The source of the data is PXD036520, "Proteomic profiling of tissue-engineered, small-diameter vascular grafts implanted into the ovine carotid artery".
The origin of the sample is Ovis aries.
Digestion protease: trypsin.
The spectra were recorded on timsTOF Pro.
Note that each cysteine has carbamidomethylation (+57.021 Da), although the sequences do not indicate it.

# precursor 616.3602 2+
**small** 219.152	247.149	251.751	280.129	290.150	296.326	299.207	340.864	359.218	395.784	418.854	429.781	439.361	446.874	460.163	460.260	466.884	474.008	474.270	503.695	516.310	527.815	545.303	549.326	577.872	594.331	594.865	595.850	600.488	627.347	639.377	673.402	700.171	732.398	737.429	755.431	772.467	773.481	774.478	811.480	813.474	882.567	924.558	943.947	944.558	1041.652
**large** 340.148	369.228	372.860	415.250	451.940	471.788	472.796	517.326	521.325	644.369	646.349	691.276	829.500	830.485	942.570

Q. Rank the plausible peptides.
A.
1) FVRGKQEVIR | 0.90

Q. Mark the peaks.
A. y4 at 516.310 | y5 at 644.369 | y6 at 772.467 | y7 at 829.500 | y7^2 at 415.250 | b2 at 247.149 | b4 at 460.260 | y5-NH3 at 627.347 | y6-NH3 at 755.431 | y7-H2O at 811.480 | a2 at 219.152

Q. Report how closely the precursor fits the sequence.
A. Against the calculated m/z of 616.3671, the error is -11.2 ppm.

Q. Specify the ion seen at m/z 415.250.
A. Ion: y7^2. m/z: 415.250. Corresponds to the last 7 residues (GKQEVIR), charge 2+.

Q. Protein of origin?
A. peptidylprolyl isomerase (JEQ12_019520, A0A836ACQ6), residues 22 to 31.

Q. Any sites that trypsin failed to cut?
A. The missed-cleavage count is 2, with no cut after R3 and K5.